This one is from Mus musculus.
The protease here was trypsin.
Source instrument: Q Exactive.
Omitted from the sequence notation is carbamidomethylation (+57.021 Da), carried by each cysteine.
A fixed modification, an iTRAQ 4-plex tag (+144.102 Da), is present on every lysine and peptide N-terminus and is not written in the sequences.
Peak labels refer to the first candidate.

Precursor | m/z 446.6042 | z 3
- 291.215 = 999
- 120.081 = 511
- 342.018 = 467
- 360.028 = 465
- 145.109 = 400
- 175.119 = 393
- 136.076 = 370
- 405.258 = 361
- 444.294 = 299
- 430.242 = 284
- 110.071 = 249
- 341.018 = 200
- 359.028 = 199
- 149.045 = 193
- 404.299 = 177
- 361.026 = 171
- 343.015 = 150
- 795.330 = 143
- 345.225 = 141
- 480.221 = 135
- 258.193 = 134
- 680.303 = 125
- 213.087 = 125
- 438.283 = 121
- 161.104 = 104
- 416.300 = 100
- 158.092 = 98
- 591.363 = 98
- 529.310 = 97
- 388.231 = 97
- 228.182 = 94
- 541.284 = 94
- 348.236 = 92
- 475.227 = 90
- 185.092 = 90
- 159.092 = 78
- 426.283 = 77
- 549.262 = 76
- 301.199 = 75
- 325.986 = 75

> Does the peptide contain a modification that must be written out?
None to report.

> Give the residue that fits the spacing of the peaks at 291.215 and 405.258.
Between the peaks lies a gap of 114.043, matching asparagine (N), for which the residue mass is 114.043.

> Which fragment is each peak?
y_1 (291.215), y_2 (405.258), b_1 (258.193), b_2 (345.225), b_3 (444.294), b_4 (591.363), y_2-NH3 (388.231), b_3-H2O (426.283), a_3 (416.300), F immonium (120.081), intact tag (145.109)

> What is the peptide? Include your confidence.
LSVFQTINK (confidence 99%)

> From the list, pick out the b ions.
b1, b2, b3 and b4.

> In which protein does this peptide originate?
Monocarboxylate transporter 1 (Slc16a1, P53986), residues 236 to 244.

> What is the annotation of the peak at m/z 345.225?
The annotation at m/z 345.225 is b_2, which stands for the first 2 residues (LS), charge 1+.